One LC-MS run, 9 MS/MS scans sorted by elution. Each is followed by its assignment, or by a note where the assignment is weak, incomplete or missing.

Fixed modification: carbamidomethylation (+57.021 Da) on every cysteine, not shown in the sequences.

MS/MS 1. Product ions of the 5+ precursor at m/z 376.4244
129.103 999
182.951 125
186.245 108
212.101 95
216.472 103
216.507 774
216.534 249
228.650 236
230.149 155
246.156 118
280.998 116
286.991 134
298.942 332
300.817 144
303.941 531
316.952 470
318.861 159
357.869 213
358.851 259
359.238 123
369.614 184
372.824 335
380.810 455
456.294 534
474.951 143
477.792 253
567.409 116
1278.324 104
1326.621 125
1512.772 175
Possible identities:
1. QQAKPAATKPATTKPLAR (90%)
Elemental formula: C82H144N26O24
Cleavages seen: 5 of 17
Precursor neutral mass: 1877.086 Da
Order taken from the database: Q1-K4, P5-K9, P10-K14, A17-R18
Peak identities: 456.294 [y4], 372.824 [prec-H2O^5], 477.792 [y9^2], 228.650 [y4^2], 318.861 [y9^3], 474.951 [y14^3], 359.238 [y3], 246.156 [y2]

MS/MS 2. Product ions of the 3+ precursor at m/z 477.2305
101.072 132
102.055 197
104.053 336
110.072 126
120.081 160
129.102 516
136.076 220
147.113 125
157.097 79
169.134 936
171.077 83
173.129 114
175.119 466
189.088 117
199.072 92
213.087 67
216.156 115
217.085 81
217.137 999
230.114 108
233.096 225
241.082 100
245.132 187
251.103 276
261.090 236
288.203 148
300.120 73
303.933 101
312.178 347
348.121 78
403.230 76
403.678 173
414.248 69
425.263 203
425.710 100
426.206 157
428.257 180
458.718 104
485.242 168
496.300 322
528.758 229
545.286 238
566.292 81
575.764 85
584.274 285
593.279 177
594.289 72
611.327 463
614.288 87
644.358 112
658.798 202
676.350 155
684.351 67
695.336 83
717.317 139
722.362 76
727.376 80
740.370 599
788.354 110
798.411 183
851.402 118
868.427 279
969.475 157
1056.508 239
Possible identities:
1. IMESTQEDALHR (99%)
Elemental formula: C58H96N18O22S
Cleavages seen: 11 of 11
Precursor neutral mass: 1428.670 Da
Order taken from the database: none
Peak identities: 217.137 [a2], 740.370 [y6], 175.119 [y1], 611.327 [y5], 312.178 [y2], 104.053 [imm. M], 496.300 [y4], 584.274 [y10-H2O^2], 868.427 [y7], 1056.508 [y9], 261.090 [internal-ME], 528.758 [y9^2], 233.096 [internal-ME-CO], 425.263 [y3], 658.798 [y11^2], 102.055 [imm. E], 245.132 [b2], 593.279 [y10^2], 485.242 [y8^2], 426.206 [y7-NH3^2], 969.475 [y8], 101.072 [imm. Q], 110.072 [imm. H], 851.402 [y7-NH3], 189.088 [internal-ST], 230.114 [internal-TQ], 425.710 [y7-H2O^2], 171.077 [internal-ST-H2O], 348.121 [internal-MES], 722.362 [y6-H2O]

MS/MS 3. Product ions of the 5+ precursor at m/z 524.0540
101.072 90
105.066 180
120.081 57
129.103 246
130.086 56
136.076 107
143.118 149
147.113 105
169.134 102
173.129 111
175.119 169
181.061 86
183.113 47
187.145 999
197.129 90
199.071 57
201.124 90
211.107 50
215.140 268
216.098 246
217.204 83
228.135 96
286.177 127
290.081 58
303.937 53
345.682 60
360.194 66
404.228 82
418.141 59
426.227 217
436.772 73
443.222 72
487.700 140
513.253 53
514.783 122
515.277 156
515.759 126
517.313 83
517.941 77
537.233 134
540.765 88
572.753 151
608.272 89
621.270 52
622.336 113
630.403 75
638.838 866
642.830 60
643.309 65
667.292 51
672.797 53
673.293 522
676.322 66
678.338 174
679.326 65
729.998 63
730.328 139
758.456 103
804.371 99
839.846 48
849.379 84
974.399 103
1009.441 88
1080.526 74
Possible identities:
1. TITIAVPDKATHDGSSCGDDRNSAK (60%)
Precursor neutral mass: 2615.234 Da
Peak identities: 187.145 [a2], 673.293 [y19^3], 215.140 [b2], 129.103 [y1-H2O], 730.328 [y21^3 iso1], 286.177 [internal-TIA], 147.113 [y1], 197.129 [b2-H2O], 201.124 [y2-NH3], 1009.441 [y19^2], 729.998 [y21^3], 345.682 [y6^2], 130.086 [y1-NH3]

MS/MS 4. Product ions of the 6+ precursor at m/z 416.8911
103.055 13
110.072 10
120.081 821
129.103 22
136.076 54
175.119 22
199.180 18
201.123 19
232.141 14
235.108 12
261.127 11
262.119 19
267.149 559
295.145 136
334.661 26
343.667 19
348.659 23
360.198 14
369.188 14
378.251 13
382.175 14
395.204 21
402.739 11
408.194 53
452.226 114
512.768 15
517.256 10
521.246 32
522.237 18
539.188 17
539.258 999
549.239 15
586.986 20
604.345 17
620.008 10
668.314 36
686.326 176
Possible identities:
1. FNLTYVSHDGDDKKRPVIVHR (80%)
Precursor neutral mass: 2495.303 Da
Peak identities: 539.258 [b9^2], 120.081 [imm. F], 136.076 [imm. Y], 175.119 [y1], 586.986 [y15^3], 262.119 [b2], 378.251 [y9^3], 110.072 [imm. H], 620.008 [y16^3]
Likely interfering peptide: FFSGYGR/2 at m/z 417.20, with 232.141 [y2], 295.145 [b2], 382.175 [b3], 395.204 [y3], 452.226 [y4], 686.326 [y6]

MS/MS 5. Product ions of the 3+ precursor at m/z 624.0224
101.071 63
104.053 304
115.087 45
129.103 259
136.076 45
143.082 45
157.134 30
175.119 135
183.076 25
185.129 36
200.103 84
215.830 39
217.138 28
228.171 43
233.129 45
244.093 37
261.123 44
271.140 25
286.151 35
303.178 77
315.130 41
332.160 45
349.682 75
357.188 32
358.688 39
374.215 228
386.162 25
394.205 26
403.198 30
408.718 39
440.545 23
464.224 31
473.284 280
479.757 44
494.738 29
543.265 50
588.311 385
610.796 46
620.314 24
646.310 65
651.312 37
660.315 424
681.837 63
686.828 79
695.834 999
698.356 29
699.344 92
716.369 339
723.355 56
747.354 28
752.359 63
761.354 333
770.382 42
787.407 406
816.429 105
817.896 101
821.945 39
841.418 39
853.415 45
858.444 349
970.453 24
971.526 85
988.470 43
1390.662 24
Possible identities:
1. VKVNGVDTKLPVMLDGGK (60%)
Precursor neutral mass: 1869.045 Da
Peak identities: 104.053 [imm. M], 129.103 [y1-H2O], 816.429 [y8], 228.171 [b2], 408.718 [y8^2], 821.945 [y16^2], 620.314 [y6]

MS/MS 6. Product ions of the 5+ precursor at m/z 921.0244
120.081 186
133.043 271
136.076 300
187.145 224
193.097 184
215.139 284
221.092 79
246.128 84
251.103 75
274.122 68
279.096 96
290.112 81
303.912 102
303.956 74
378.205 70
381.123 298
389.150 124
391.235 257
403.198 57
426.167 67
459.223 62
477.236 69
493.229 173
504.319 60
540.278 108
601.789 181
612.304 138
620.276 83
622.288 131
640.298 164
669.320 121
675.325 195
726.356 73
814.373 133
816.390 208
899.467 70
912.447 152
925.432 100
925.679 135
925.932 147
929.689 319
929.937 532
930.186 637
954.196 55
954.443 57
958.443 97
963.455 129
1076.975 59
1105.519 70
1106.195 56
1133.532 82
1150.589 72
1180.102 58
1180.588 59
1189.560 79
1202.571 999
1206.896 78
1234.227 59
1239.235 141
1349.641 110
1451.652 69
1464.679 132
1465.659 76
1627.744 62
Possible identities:
1. GYCLDYNPPNENHVEGHQVLLYLCHGMGQNQFFEYTTR (90%)
Elemental formula: C203H290N56O62S3
Cleavages seen: 10 of 37
Precursor neutral mass: 4600.086 Da
Order taken from the database: G1-Y2, L4-N7, P9-V14, E15-V19, L20-Q31, Y35-R38
Peak identities: 136.076 [imm. Y], 381.123 [b3], 133.043 [imm. C(cam)], 816.390 [y6], 120.081 [imm. F], 193.097 [a2], 1239.235 [y31^3], 1464.679 [y24^2], 963.455 [y7], 389.150 [internal-CLD], 669.320 [y5], 540.278 [y4], 1189.560 [y19^2], 221.092 [b2], 1206.896 [y30^3]
Likely interfering peptide: TLYDFPGNDAEDLPFK/2 at m/z 921.43, with 215.139 [b2], 378.205 [b3], 391.235 [y3], 493.229 [b4], 504.319 [y4], 640.298 [b5], 1105.519 [y10], 1202.571 [y11], 1349.641 [y12]

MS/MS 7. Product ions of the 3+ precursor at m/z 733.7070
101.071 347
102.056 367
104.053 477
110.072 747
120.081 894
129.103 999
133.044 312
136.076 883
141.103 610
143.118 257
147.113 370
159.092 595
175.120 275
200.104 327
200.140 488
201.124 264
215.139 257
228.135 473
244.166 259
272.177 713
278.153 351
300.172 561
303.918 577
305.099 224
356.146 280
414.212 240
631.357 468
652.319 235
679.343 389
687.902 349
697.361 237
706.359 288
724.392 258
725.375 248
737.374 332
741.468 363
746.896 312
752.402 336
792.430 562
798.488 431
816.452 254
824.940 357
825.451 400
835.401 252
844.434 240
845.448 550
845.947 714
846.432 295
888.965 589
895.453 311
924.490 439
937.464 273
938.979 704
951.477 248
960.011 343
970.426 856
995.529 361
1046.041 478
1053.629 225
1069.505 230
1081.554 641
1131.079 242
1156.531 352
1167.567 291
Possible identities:
1. LWNAALGGFLSVPDHVEDMK (90%)
Elemental formula: C100H151N25O29S
Cleavages seen: 7 of 19
Precursor neutral mass: 2198.099 Da
Order taken from the database: L1-W2, A4-L10, P13-D18
Peak identities: 129.103 [y1-H2O], 120.081 [imm. F], 970.426 [y8], 110.072 [imm. H], 272.177 [a2], 159.092 [imm. W], 300.172 [b2], 104.053 [imm. M], 228.135 [internal-LGG], 147.113 [y1], 102.056 [imm. E], 1156.531 [y10], 278.153 [y2], 895.453 [b17-NH3^2], 414.212 [b3], 1069.505 [y9]

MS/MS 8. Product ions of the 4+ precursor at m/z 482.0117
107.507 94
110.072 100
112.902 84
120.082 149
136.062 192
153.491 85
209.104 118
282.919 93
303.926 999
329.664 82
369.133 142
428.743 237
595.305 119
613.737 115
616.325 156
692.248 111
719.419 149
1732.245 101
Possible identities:
1. AHCLLVDFLHQVGLFR (90%)
Elemental formula: C89H137N25O21S
Cleavages seen: 6 of 15
Precursor neutral mass: 1924.018 Da
Order taken from the database: A1-H2, D7-L9, Q11-R16
Peak identities: 428.743 [y7^2], 616.325 [y10^2], 120.082 [imm. F], 719.419 [y6], 369.133 [b3], 595.305 [b5], 209.104 [b2], 110.072 [imm. H]

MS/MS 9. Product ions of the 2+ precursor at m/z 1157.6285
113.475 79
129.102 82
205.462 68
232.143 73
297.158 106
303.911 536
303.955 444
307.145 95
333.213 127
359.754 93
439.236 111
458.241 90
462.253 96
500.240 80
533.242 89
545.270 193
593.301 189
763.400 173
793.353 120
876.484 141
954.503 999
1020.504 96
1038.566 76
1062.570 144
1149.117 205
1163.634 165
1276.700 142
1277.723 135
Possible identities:
1. [-17.0265]-QKAQETLQQLTSVLGLMESVK (90%)
Elemental formula: C100H172N26O34S
Cleavages seen: 9 of 20
Precursor neutral mass: 2313.242 Da
Order taken from the database: Q1-Q4, E5-Q9, S12-V13, G15-L16, S19-K21
Peak identities: 1149.117 [prec-NH3^2], 593.301 [y5], 763.400 [y7], 1163.634 [y11], 1062.570 [y10], 1276.700 [y12], 876.484 [y8], 333.213 [y3], 439.236 [b4], 1020.504 [b9-H2O], 462.253 [y4], 129.102 [y1-H2O]

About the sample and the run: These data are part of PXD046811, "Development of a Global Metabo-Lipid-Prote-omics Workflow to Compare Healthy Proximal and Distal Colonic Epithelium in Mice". Derived from Mus musculus. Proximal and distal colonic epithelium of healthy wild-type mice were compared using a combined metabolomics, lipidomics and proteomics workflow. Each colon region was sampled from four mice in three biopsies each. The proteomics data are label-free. Conditions of this sample: genotype: wild type; health: healthy. Digest: trypsin. Acquisition details: instrument Q Exactive HF-X, fragmentation HCD.